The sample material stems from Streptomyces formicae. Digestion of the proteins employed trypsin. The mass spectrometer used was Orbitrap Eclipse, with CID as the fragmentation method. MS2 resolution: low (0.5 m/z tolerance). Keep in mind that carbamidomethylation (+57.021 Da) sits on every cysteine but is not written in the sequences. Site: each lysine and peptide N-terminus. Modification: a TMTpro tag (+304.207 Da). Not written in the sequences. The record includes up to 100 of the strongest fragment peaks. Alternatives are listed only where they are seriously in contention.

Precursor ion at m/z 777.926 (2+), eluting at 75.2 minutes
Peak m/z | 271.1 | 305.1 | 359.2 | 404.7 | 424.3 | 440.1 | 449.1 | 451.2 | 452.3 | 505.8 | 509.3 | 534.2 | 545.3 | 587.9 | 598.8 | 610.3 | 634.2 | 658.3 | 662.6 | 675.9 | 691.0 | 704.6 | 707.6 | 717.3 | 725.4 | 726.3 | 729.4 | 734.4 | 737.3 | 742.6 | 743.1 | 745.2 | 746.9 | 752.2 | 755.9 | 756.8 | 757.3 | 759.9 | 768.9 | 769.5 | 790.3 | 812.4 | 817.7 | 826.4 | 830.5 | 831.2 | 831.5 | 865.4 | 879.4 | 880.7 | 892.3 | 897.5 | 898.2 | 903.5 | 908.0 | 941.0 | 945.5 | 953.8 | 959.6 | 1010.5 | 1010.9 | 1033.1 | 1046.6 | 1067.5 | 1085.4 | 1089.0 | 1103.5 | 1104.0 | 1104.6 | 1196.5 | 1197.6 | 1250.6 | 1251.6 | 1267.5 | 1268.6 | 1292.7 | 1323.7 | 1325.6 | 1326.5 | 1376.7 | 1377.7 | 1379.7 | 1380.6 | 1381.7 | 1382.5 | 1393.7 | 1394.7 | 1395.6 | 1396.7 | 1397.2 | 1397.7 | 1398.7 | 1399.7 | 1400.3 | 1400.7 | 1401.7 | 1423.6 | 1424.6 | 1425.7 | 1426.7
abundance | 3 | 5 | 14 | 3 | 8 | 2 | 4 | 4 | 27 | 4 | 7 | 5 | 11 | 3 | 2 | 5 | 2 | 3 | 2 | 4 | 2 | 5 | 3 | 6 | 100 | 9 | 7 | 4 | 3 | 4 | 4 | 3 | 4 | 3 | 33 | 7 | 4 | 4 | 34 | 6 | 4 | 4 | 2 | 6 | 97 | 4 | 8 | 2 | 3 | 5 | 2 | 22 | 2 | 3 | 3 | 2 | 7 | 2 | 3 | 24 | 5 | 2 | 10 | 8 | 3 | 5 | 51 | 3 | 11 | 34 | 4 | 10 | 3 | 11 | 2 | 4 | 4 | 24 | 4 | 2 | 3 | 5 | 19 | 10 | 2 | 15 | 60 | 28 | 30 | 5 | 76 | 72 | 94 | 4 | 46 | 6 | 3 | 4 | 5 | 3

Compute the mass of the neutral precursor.
1553.837 Da, the result of (m/z minus 1.00728) times 2.

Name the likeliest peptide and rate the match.
FGTDTAIGEALR
Chance of being right: 99%

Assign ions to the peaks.
y3 359.2
y5 545.3
y6 658.3
y7 729.4
y8 830.5
y9 945.5
y10 1046.6
y11 1103.5
b1 452.3
b2 509.3
b3 610.3
b4 725.4
b5 826.4
b6 897.5
b7 1010.5
b8 1067.5
b9 1196.5
b10 1267.5
b11 1380.6
y2-NH3 271.1
y8-H2O 812.4
y11-H2O 1085.4
b6-H2O 879.4
b10-NH3 1250.6
a1 424.3
precursor-H2O++ 768.9
b4 isotope 726.3
b9 isotope 1197.6
b10-NH3 isotope 1251.6
b10 isotope 1268.6
b11 isotope 1381.7

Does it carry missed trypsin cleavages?
Zero missed sites.

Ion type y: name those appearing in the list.
y3, y5, y6, y7, y8, y9, y10 and y11.

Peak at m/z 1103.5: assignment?
The signal at m/z 1103.5 corresponds to y11, namely the last 11 residues (GTDTAIGEALR), charge 1+.

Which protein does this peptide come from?
Cys-tRNA(Pro) deacylase YbaK (KY5_7030, A0A291QKF2), residues 796 to 807.